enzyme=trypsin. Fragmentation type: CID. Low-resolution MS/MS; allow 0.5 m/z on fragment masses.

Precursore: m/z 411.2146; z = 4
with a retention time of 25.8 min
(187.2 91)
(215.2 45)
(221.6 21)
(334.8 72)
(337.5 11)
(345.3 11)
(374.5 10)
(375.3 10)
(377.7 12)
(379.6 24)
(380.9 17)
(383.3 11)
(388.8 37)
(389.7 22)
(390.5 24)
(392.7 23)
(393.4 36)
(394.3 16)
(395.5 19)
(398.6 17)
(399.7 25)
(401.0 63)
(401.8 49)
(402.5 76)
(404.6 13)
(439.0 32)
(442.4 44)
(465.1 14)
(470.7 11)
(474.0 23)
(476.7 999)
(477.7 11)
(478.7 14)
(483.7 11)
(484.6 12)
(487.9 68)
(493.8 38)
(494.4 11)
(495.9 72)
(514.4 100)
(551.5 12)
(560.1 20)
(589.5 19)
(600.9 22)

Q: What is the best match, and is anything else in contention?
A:
1. TLIHNEEHPEPAVR | 99%

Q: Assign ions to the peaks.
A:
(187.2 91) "a2"
(215.2 45) "b2"
(221.6 21) "?"
(334.8 72) "?"
(337.5 11) "?"
(345.3 11) "?"
(374.5 10) "?"
(375.3 10) "?"
(377.7 12) "?"
(379.6 24) "?"
(380.9 17) "?"
(383.3 11) "?"
(388.8 37) "?"
(389.7 22) "?"
(390.5 24) "?"
(392.7 23) "?"
(393.4 36) "?"
(394.3 16) "?"
(395.5 19) "?"
(398.6 17) "?"
(399.7 25) "?"
(401.0 63) "?"
(401.8 49) "?"
(402.5 76) "?"
(404.6 13) "?"
(439.0 32) "?"
(442.4 44) "y4"
(465.1 14) "?"
(470.7 11) "?"
(474.0 23) "?"
(476.7 999) "y12+++"
(477.7 11) "?"
(478.7 14) "?"
(483.7 11) "?"
(484.6 12) "?"
(487.9 68) "b8++"
(493.8 38) "?"
(494.4 11) "?"
(495.9 72) "?"
(514.4 100) "y13+++"
(551.5 12) "?"
(560.1 20) "?"
(589.5 19) "?"
(600.9 22) "b10++"

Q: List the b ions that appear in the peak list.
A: b2, b8 and b10.

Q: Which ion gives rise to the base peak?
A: Peak m/z 476.7 -> y12+++: the last 12 residues (IHNEEHPEPAVR), charge 3+.

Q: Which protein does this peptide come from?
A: V-type proton ATPase subunit a (A0A8W8MP18), residues 702 to 715; it is shared, with other genes numbering 1.